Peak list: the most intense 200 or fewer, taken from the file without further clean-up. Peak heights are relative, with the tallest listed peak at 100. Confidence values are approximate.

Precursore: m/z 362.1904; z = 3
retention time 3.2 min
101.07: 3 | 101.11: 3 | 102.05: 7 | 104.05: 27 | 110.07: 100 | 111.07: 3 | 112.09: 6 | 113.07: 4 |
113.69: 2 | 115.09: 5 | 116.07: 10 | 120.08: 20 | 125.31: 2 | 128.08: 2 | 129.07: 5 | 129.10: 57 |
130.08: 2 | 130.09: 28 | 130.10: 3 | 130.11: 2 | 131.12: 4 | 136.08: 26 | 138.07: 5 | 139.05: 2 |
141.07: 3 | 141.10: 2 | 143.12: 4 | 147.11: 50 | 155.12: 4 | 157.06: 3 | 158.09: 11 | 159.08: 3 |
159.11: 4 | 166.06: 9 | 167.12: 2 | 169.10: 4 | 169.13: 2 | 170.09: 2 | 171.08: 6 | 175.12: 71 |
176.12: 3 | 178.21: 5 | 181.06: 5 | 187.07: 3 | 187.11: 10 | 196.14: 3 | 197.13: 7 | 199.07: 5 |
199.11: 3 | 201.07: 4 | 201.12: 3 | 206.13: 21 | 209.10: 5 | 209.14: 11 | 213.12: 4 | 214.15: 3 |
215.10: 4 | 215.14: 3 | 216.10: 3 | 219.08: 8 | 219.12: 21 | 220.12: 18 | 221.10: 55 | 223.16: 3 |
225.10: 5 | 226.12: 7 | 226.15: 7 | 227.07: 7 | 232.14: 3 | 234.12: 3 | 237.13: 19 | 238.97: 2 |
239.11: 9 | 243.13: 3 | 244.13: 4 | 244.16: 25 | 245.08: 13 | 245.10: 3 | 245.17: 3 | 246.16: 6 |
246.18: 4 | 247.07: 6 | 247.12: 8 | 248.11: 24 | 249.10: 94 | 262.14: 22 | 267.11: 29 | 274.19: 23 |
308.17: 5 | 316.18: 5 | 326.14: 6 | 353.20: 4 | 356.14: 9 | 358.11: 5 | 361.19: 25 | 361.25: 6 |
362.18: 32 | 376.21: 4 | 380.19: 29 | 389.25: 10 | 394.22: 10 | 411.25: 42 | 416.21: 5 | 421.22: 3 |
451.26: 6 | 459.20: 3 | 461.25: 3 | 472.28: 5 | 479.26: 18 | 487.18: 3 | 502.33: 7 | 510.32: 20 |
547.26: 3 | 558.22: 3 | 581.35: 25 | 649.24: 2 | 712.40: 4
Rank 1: KEDMAVHVR
Assignment confidence: probable
PTMs: none
Molecular formula: C45H77N15O14S
Theoretical neutral mass: 1083.5495 Da
Precursor error: -0.1 ppm
Share of listed intensity explained: 29%
Bond coverage: 6 of 8
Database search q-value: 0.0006
Measured neutral mass: 1083.549 Da
Order not shown by the fragments: K1-D3
Fragment annotation: 110.07 imm H | 175.12 y1 | 411.25 y3 | 104.05 imm M | 581.35 y5 | 274.19 y2 | 206.13 y3^2 | 510.32 y4 | 158.09 y1-NH3 | 394.22 y3-NH3 | 356.14 b3-NH3 | 102.05 imm E | 112.09 imm R-NH3 | 308.17 AVH internal | 712.40 y6 | 558.22 b5-NH3 | 111.07 imm H isotope | 487.18 b4-NH3 | 101.11 a1 | 176.12 y1 isotope

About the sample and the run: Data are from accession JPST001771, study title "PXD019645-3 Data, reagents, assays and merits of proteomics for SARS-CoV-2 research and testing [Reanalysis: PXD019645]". Recorded for this sample: material: cells. The digest was prepared with trypsin. The measurements were made on Orbitrap Fusion Lumos.